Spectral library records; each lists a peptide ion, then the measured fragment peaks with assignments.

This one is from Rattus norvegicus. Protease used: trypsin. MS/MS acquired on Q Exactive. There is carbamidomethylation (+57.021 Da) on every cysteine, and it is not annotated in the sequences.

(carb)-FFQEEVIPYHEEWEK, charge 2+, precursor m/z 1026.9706
147.113	0.049 y(1)
163.086	0.154 a(1)
165.102	0.042
185.002	0.023
191.081	0.200 b(1)
230.115	0.027 internal QE-CO
241.082	0.071
258.109	0.189 internal QE
267.149	0.065
276.133	0.312 internal FQ
295.142	0.037
303.113	0.050
338.150	0.166 b(2)
355.177	0.082
358.161	0.055 internal EEV
369.140	0.050 internal QEE-H2O
370.126	0.053
387.152	0.211 internal QEE
396.152	0.038 internal HEE
397.443	0.023
398.182	0.067 internal PYH
405.176	0.171 internal FQE
416.196	0.075
423.202	0.117
449.184	0.042 b(3)-NH3
458.167	0.044
462.234	0.046 y(3)
466.210	0.117 b(3)
468.211	0.028
469.196	0.036
486.219	0.055 internal QEEV
511.268	0.036 internal IPYH
517.196	0.053
527.224	0.124 internal PYHE
534.221	0.187 internal FQEE
552.250	0.041
586.301	0.028
591.278	0.093 y(4)
595.248	0.129 b(4)
633.293	0.033
656.264	0.192 internal PYHEE
681.287	0.033
711.275	0.027
720.322	0.095 y(5)
724.298	0.095 b(5)
780.350	0.038
814.358	0.039
842.342	0.137 internal PYHEEW
857.378	0.181 y(6)
916.473	0.025
935.142	0.029
951.490	0.030
971.391	0.135
1020.446	0.051 y(7)
1099.506	0.045 y(8)-H2O
1117.494	1.000 y(8)
1139.551	0.036
1230.570	0.281 y(9)
1329.629	0.116 y(10)
1458.679	0.112 y(11)
1570.726	0.033 y(12)-NH3
1587.715	0.145 y(12)
1698.767	0.029 y(13)-NH3
2078.729	0.027
Match probability: 0.90

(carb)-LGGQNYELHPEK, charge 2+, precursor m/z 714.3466
101.071	0.104 imm Q
102.055	0.035 imm E
110.072	0.169 imm H
115.050	0.048 internal GG
129.102	0.603 a(1)
132.077	0.045
136.075	0.067 imm Y
147.113	0.160 y(1)
157.097	0.236 b(1)
171.112	0.127
186.088	0.061 internal GQ
199.108	0.057 internal PE-CO
214.119	0.116 b(2)
227.102	0.098 internal PE
228.134	0.046
236.021	0.033
240.135	0.039
243.109	0.086 internal QN
245.160	0.073
251.150	0.045 internal LH
254.113	0.057
258.145	0.052 y(2)-H2O
271.140	0.080 b(3)
276.155	0.095 y(2)
278.112	0.036 internal NY
340.125	0.042
356.193	0.107
373.208	1.000 y(3)
380.193	0.059 internal ELH
382.171	0.046 b(4)-NH3
425.213	0.034
455.287	0.040
492.253	0.098 y(4)-H2O
499.376	0.054
510.267	0.262 y(4)
513.240	0.050 b(5)
515.253	0.055 y(8)^2+
520.223	0.035
543.253	0.063 internal YELH
562.248	0.037
610.994	0.038
623.347	0.154 y(5)
627.784	0.071 y(11)-NH3^2+
633.301	0.033
657.297	0.110
659.284	0.033 b(6)-NH3
676.300	0.041 b(6)
684.829	0.035
705.836	0.053 precursor-NH3^2+
739.402	0.034
752.391	0.225 y(6)
762.334	0.039
871.396	0.051
899.397	0.195
915.463	0.317 y(7)
1012.488	0.192
1029.495	0.368 y(8)
1139.547	0.079 y(9)-H2O
1140.525	0.045 y(9)-NH3
1214.567	0.104 y(10)
1254.551	0.082
1271.601	0.512 y(11)
1384.675	0.160
1426.737	0.491
Match probability: 0.85